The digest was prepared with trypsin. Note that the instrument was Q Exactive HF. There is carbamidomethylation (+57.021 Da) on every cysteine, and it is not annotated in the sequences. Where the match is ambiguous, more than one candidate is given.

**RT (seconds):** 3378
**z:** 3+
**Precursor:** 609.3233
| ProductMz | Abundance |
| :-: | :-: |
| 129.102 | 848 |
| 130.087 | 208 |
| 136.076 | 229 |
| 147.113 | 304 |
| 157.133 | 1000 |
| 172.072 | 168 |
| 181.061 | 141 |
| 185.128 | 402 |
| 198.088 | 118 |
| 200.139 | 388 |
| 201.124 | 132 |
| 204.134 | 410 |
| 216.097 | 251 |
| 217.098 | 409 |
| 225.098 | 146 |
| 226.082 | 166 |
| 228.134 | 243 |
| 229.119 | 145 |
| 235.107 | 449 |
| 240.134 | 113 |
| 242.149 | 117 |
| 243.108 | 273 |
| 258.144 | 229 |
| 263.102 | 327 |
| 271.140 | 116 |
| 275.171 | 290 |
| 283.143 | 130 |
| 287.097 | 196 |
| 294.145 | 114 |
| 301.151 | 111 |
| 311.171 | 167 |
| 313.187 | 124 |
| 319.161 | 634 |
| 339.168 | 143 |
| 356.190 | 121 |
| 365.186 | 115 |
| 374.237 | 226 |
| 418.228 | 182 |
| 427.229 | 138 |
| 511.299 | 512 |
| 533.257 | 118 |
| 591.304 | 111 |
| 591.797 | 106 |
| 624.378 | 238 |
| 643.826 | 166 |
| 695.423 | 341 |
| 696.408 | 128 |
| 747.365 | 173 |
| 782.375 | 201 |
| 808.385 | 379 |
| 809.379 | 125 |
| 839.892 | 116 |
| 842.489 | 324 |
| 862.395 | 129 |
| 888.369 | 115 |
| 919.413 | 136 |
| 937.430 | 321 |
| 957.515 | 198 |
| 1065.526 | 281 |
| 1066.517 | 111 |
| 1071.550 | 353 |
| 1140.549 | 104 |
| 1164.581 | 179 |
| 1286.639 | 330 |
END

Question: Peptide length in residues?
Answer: A total of 16 residues.

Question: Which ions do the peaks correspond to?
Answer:
* 129.102 = y1-H2O
* 130.087 = y1-NH3
* 147.113 = y1
* 157.133 = a2
* 185.128 = b2
* 258.144 = y2-NH3
* 275.171 = y2
* 313.187 = b3
* 356.190 = internal-LQN
* 374.237 = y3
* 427.229 = b4
* 511.299 = y4
* 591.304 = y10-H2O^2+
* 591.797 = y10-NH3^2+
* 624.378 = y5
* 643.826 = y11^2+
* 695.423 = y6
* 842.489 = y7
* 957.515 = y8
* 1071.550 = y9
* 1286.639 = y11

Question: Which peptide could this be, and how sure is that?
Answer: ALQNISQNDFALHVQK
Match probability: 0.99

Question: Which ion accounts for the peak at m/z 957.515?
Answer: The ion y8 gives the peak at m/z 957.515; it corresponds to the last 8 residues (DFALHVQK), charge 1+.

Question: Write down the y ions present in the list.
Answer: y1, y2, y3, y4, y5, y6, y7, y8, y9 and y11.